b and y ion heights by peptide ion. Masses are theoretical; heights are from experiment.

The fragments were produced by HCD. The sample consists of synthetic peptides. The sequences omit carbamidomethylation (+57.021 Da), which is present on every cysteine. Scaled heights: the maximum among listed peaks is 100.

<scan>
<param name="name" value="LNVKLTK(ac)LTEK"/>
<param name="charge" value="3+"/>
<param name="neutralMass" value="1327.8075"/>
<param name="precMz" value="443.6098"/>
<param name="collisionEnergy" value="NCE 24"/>
<MZ>147.113 228.134 245.647 276.155 327.203 330.700 377.203 381.224 420.271 437.766 455.298 490.287 501.813 551.348 568.382 608.369 660.393 669.429 761.440 839.535 874.524 1002.619</MZ>
<relInt>4 15 2 3 2 2 11 2 2 1 2 15 26 54 1 100 8 3 12 3 21 6</relInt>
<ann>"y1" "b2" "y4++" "y2" "b3" "y5++" "y3" "y6++" "b7++" "y7++" "b4" "y4" "y8++" "y9++" "b5" "y10++" "y5" "b6" "y6" "b7" "y7" "y8"</ann>
</scan>

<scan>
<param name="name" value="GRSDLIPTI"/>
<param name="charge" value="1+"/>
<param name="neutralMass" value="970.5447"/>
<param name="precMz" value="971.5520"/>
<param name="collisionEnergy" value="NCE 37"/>
<MZ>214.130 233.150 301.162 330.202 416.189 443.286 529.273 642.357 840.457</MZ>
<relInt>8 7 4 23 100 4 44 19 4</relInt>
<ann>"b2" "y2" "b3" "y3" "b4" "y4" "b5" "b6" "b8"</ann>
</scan>

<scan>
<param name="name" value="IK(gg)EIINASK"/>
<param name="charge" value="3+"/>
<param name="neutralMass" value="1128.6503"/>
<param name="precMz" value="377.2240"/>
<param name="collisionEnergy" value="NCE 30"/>
<MZ>147.113 210.116 234.145 243.140 266.658 305.182 356.229 419.225 485.272 532.309 598.356 645.393 711.440 774.436</MZ>
<relInt>40 2 69 8 2 42 19 100 78 40 56 10 2 9</relInt>
<ann>"y1" "y4++" "y2" "b3++" "y5++" "y3" "b2" "y4" "b3" "y5" "b4" "y6" "b5" "y7"</ann>
</scan>

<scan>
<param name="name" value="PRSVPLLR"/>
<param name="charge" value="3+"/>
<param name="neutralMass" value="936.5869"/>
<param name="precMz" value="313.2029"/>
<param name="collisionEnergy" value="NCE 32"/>
<MZ>127.584 171.100 175.119 249.674 254.161 269.161 288.203 341.193 401.287 440.262 498.340</MZ>
<relInt>3 11 100 14 69 3 66 64 80 60 62</relInt>
<ann>"b2++" "b3++" "y1" "y4++" "b2" "b5++" "y2" "b3" "y3" "b4" "y4"</ann>
</scan>

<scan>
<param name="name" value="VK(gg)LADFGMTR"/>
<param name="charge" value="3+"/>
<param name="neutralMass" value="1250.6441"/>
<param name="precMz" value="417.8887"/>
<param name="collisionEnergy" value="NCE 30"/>
<MZ>175.119 204.107 276.167 306.152 321.184 342.214 407.207 455.298 464.229 526.335 611.297 641.362 726.324 797.361 845.452 910.445</MZ>
<relInt>13 2 30 3 2 9 30 7 100 4 17 26 8 3 2 1</relInt>
<ann>"y1" "y3++" "y2" "y5++" "b5++" "b2" "y3" "b3" "y4" "b4" "y5" "b5" "y6" "y7" "b7" "y8"</ann>
</scan>

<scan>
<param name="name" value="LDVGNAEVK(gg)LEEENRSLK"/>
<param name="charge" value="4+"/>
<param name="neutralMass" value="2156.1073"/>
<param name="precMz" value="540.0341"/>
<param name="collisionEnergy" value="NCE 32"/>
<MZ>147.113 229.118 260.197 309.190 328.187 347.229 373.711 385.208 438.233 453.912 486.935 499.251 502.754 503.330 553.628 559.296 570.288 591.643 610.650 617.373 643.673 680.365 699.331 729.899 746.416 794.420 798.399 829.939 875.458 886.961 915.471 1004.501 1117.585 1359.723 1458.791</MZ>
<relInt>17 56 5 5 3 4 2 1 9 2 8 5 12 2 5 37 7 5 8 11 8 54 3 60 12 46 2 48 20 25 100 22 21 8 2</relInt>
<ann>"y1" "b2" "y2" "y5++" "b3" "y3" "y6++" "b4" "y7++" "y10+++" "y11+++" "b5" "y8++" "y4" "y13+++" "y9++" "b6" "y14+++" "y15+++" "y5" "y16+++" "y10++" "b7" "y11++" "y6" "y12++" "b8" "y13++" "y7" "y14++" "y15++" "y8" "y9" "y10" "y11"</ann>
</scan>

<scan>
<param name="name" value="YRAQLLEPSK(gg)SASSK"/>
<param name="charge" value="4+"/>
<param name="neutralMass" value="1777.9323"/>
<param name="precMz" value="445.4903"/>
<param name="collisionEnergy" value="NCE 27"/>
<MZ>147.113 234.145 260.137 302.494 316.679 320.172 321.177 373.221 391.209 392.214 404.712 437.743 453.238 479.246 517.759 519.267 574.301 630.843 632.352 721.384 745.436 808.416 874.478 905.469 1034.511</MZ>
<relInt>4 5 6 4 8 2 10 4 3 6 4 2 100 19 3 36 3 2 53 6 18 10 9 13 1</relInt>
<ann>"y1" "y2" "b4++" "y8+++" "b5++" "b2" "y3" "b6++" "b3" "y4" "y7++" "b7++" "y8++" "y5" "y9++" "b4" "y10++" "y11++" "b5" "y6" "b6" "y7" "b7" "y8" "y9"</ann>
</scan>

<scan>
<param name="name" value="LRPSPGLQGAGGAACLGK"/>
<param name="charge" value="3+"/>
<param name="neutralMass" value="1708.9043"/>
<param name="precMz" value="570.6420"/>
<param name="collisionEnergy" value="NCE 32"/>
<MZ>147.113 204.134 270.192 304.679 310.165 317.218 361.221 425.251 453.761 454.277 477.249 489.280 517.791 548.286 608.352 619.323 628.824 676.345 721.436 733.366 804.403 849.494 861.425 906.516 989.483</MZ>
<relInt>2 13 15 5 2 12 14 16 38 20 23 5 3 28 100 12 3 27 67 89 19 18 66 19 3</relInt>
<ann>"y1" "y2" "b2" "b6++" "y6++" "y3" "b7++" "b8++" "b9++" "b4" "y4" "b10++" "b11++" "y5" "b6" "y6" "y14++" "y7" "b7" "y8" "y9" "b8" "y10" "b9" "y11"</ann>
</scan>

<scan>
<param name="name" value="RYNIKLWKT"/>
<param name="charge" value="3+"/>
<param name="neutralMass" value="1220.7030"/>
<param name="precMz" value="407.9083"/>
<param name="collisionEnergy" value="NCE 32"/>
<MZ>120.066 217.611 248.160 320.172 338.213 394.742 434.215 487.782 547.299 551.830 675.394 788.478 974.557</MZ>
<relInt>43 2 28 15 2 21 100 9 44 6 49 24 6</relInt>
<ann>"y1" "b3++" "y2" "b2" "y5++" "b6++" "b3" "b7++" "b4" "b8++" "b5" "b6" "b7"</ann>
</scan>

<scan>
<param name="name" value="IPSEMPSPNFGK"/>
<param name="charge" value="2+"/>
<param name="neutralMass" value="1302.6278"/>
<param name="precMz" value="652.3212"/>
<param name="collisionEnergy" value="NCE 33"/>
<MZ>147.113 204.134 211.144 298.176 351.203 373.695 427.219 439.215 465.246 558.259 562.298 595.779 649.330 742.344 746.383 877.424 953.440 1006.466 1093.498 1190.551</MZ>
<relInt>10 12 13 4 8 5 11 1 3 7 33 53 10 2 100 22 3 12 38 13</relInt>
<ann>"y1" "y2" "b2" "b3" "y3" "y7++" "b4" "y8++" "y4" "b5" "y5" "y11++" "y6" "b7" "y7" "y8" "b9" "y9" "y10" "y11"</ann>
</scan>

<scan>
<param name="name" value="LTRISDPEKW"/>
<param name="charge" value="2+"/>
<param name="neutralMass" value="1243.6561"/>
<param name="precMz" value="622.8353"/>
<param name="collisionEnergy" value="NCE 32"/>
<MZ>205.097 333.192 371.240 462.235 520.790 559.287 566.293 571.356 686.383 783.436 912.479 1040.573</MZ>
<relInt>6 17 3 2 2 20 9 2 100 6 54 7</relInt>
<ann>"y1" "y2" "b3" "y3" "b9++" "y4" "y9++" "b5" "b6" "b7" "b8" "b9"</ann>
</scan>

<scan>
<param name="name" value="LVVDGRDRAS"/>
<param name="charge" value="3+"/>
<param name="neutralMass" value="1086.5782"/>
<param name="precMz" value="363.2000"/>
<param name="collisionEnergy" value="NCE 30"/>
<MZ>106.050 177.087 213.160 331.172 333.188 388.686 438.220 448.215 487.754</MZ>
<relInt>16 1 6 100 5 8 86 3 75</relInt>
<ann>"y1" "y2" "b2" "y6++" "y3" "y7++" "y8++" "y4" "y9++"</ann>
</scan>

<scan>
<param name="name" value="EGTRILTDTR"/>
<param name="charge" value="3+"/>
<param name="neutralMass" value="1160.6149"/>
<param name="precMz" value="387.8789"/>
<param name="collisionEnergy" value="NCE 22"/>
<MZ>175.119 246.624 276.167 303.166 391.194 437.759 488.283 492.241 516.793 557.304 605.325 670.388 718.409</MZ>
<relInt>2 7 62 2 24 1 4 100 9 2 11 1 1</relInt>
<ann>"y1" "y4++" "y2" "y5++" "y3" "y7++" "y8++" "y4" "y9++" "b5" "y5" "b6" "y6"</ann>
</scan>

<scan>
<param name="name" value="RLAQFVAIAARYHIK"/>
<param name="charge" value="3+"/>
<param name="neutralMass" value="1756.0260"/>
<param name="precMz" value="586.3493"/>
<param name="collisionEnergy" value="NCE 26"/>
<MZ>147.113 235.148 260.197 308.682 358.216 358.714 393.735 394.232 397.256 429.751 450.277 469.288 485.795 486.293 521.811 560.319 571.346 599.364 616.357 680.896 715.425 716.420 749.425 786.462 787.457 800.970 805.968 858.494 899.546 971.578 1042.616</MZ>
<relInt>55 2 31 5 10 7 13 4 3 3 5 11 4 11 9 7 5 9 23 17 13 10 100 24 20 4 80 20 4 7 13</relInt>
<ann>"y1" "b4++" "y2" "b5++" "b6++" "y5++" "b7++" "y6++" "y3" "y7++" "b8++" "b4" "b9++" "y8++" "y9++" "y4" "y10++" "b11++" "b5" "b12++" "b6" "y5" "b13++" "b7" "y6" "y14++" "b14++" "y7" "b8" "y8" "y9"</ann>
</scan>